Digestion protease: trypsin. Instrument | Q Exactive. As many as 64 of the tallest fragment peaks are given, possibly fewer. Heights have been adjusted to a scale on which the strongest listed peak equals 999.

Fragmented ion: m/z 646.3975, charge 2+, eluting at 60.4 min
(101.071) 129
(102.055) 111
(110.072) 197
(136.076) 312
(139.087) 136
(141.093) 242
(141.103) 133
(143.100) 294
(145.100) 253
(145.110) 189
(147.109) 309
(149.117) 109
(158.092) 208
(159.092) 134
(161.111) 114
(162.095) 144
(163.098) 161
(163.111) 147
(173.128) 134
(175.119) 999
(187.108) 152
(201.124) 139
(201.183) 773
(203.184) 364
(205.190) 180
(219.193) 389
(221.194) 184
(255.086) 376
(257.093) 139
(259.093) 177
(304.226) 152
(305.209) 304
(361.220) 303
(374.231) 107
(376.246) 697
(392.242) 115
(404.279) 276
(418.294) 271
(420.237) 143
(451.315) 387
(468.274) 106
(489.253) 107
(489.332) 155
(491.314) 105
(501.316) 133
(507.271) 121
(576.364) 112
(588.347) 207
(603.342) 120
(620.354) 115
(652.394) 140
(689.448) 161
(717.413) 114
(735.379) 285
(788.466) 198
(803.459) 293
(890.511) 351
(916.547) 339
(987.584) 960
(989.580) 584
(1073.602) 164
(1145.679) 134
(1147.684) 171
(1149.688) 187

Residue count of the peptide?
Its length is 9 residues.

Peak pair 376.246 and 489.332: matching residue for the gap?
It works out to 113.086, which fits leucine or isoleucine (L/I) (residue mass 113.084).

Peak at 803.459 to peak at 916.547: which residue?
With a residue mass of 113.084, leucine or isoleucine (L/I) matches the gap of 113.088.

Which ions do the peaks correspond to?
175.119 is y1 +R, 361.220 is y3 +SV, 603.342 is y5 +IE, 803.459 is y7 +SL, 916.547 is y8 +I, 376.246 is b1 +(itraq8)-A, 489.332 is b2 +I, 576.364 is b3 +S, 689.448 is b4 +L, 158.092 is y1-NH3, 102.055 is E immonium

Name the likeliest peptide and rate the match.
- (itraq8)-AISLIESVR (prob. 99%)

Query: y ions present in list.
y1, y3, y5, y7 and y8.